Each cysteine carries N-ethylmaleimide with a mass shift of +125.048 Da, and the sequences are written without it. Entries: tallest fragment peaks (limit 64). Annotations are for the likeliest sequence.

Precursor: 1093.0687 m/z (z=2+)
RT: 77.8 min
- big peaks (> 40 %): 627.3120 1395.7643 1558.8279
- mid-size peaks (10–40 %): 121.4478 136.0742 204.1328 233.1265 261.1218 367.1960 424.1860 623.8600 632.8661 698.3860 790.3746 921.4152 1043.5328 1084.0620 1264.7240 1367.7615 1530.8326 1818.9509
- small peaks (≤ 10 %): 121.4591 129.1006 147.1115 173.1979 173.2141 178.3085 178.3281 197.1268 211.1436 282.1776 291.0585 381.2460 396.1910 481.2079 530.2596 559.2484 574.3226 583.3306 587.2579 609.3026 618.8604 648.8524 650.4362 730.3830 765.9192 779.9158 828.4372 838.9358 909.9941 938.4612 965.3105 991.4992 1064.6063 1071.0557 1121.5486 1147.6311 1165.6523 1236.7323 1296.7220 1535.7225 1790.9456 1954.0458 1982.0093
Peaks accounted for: 147.1115 = y1 +K, 204.1328 = y2 +G, 367.1960 = y3 +Y, 530.2596 = y4 +Y, 627.3120 = y5 +P, 790.3746 = y6 +Y, 921.4152 = y7 +M, 1535.7225 = y13, 938.4612 = y16 2+ +AIR, 1043.5328 = y18 2+ +PI, 197.1268 = b2 +VP, 381.2460 = b4 +IA, 650.4362 = b6 +IR, 1064.6063 = b10, 1165.6523 = b11 +T, 583.3306 = b11 2+, 1264.7240 = b12 +V, 632.8661 = b12 2+, 1395.7643 = b13 +M, 698.3860 = b13 2+, 1558.8279 = b14 +Y, 779.9158 = b14 2+, 828.4372 = b15 2+ +P, 1818.9509 = b16 +Y, 1982.0093 = b17 +Y, 991.4992 = b17 2+, 129.1006 = y1-H2O, 1147.6311 = b11-H2O, 574.3226 = b11-H2O 2+, 623.8600 = b12-H2O 2+, 1236.7323 = a12, 1367.7615 = a13, 1530.8326 = a14, 1790.9456 = a16, 1084.0620 = precursor-H2O 2+, 211.1436 = internal PI, 233.1265 = internal YP-CO, 261.1218 = internal YP, 424.1860 = internal YPY, 481.2079 = internal PYYG, 136.0742 = imm Y
Matches:
1) VPIAIRPTSETVMYPYYGK (almost certain)
Mods: none
Calculated mass: 2184.1289 Da
Precursor error: -2.8 ppm
Intensity explained: 86%
Termini: one end was not made by the enzyme

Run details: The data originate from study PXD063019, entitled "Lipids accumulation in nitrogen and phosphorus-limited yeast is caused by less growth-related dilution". The study's record names Yarrowia lipolytica and Rhodotorula toruloides. The sample: strain: IFO0880; material: cells; method: label-free data-dependent acquisition, Orbitrap Fusion Lumos. The sample was digested using trypsin. Fragmentation was carried out by HCD.